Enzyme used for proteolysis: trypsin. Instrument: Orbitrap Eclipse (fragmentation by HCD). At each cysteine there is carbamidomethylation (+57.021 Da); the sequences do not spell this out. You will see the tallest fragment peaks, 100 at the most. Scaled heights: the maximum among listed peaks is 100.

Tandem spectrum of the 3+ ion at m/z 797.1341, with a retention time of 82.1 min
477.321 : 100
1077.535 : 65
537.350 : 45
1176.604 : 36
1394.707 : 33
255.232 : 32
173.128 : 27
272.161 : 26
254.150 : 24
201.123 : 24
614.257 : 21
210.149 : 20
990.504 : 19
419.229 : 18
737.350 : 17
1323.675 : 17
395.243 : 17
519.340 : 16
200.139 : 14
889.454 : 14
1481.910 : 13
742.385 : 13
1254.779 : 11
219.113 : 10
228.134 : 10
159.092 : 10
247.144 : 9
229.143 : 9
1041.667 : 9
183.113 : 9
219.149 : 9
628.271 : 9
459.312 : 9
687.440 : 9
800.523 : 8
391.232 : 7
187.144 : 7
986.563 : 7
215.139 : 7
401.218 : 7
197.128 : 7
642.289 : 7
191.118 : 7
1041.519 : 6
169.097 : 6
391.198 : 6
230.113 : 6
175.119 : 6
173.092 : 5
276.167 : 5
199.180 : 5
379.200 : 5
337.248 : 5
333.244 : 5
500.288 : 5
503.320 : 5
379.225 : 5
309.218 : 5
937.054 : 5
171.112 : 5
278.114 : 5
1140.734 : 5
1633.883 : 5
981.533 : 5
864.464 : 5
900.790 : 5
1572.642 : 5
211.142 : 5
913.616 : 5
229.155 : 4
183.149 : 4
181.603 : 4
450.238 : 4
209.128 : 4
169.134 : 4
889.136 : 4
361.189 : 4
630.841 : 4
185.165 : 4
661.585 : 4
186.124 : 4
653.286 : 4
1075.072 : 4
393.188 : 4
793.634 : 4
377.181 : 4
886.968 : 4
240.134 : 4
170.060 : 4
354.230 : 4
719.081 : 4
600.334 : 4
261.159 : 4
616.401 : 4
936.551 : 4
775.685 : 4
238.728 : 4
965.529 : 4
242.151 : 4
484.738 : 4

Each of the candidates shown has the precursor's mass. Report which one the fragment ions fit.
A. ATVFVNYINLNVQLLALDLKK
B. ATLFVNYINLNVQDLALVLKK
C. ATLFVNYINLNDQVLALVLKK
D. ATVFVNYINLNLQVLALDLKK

Answer: A, ATVFVNYINLNVQLLALDLKK. The matched b and y ions number 13 for A, 1 for B, 1 for C and 11 for D.

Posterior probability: 99%
Assigned peaks: 173.09 (b2); 254.15 (b3-H2O); 272.16 (b3); 391.23 (a4); 401.22 (b4-H2O); 419.23 (b4); 500.29 (b5-H2O); 503.32 (y4); 616.40 (y5); 687.44 (y6); 800.52 (y7); 913.62 (y8); 936.55 (y16²⁺); 937.05 (y16²⁺ 13C); 1041.67 (y9); 1140.73 (y10); 1254.78 (y11); 1481.91 (y13)
Probably co-isolated: TVAFVSTFATFFTR, 2+, precursor 797.92. Ions: 175.12 (y1); 201.12 (b2); 276.17 (y2); 742.39 (y6); 889.45 (y7); 990.50 (y8); 1077.54 (y9); 1176.60 (y10); 1323.68 (y11); 1394.71 (y12)